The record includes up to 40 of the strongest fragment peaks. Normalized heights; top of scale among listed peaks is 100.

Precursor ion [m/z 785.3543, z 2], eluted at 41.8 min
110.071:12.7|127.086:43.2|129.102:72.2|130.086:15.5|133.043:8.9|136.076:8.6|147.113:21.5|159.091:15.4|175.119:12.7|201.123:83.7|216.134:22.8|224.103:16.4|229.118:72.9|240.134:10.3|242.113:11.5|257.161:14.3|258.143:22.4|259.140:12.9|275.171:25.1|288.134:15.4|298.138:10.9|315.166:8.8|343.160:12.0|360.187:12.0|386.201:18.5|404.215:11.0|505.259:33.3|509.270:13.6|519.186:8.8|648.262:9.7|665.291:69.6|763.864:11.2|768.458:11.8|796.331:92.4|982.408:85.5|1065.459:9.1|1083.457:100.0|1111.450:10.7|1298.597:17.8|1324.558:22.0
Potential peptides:
1. VESK[Carbamyl]TWMC[Carbamidomethyl]TEQK - 0.90
Mods: carbamylation on K4 and carbamidomethylation on C8; Elemental formula: C65H104N18O23S2; Theoretical neutral mass: 1568.6963 Da; Mass error: -1.4 ppm; Intensity explained: 78%; Bond coverage: 9 of 11; Neutral mass: 1568.694 Da; Order taken from the database: V1-E2, S3-K4
Peak assignments:
147.113,y_1
275.171,y_2
404.215,y_3
505.259,y_4
665.291,y_5
796.331,y_6
982.408,y_7
1083.457,y_8
229.118,b_2
129.102,y_1-H2O
130.086,y_1-NH3
257.161,y_2-H2O
258.143,y_2-NH3
386.201,y_3-H2O
1324.558,y_10-NH3
298.138,b_3-H2O
201.123,a_2
259.140,internal-SK[Carbamyl]
288.134,internal-TW
360.187,internal-SK[Carbamyl]T
519.186,internal-C[Carbamidomethyl]TEQ
133.043,immonium C(cam)
159.091,immonium W

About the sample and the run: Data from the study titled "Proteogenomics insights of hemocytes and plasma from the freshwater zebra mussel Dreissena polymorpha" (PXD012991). Species of origin: Dreissena polymorpha. The proteins were cleaved with trypsin. Measured on Q Exactive.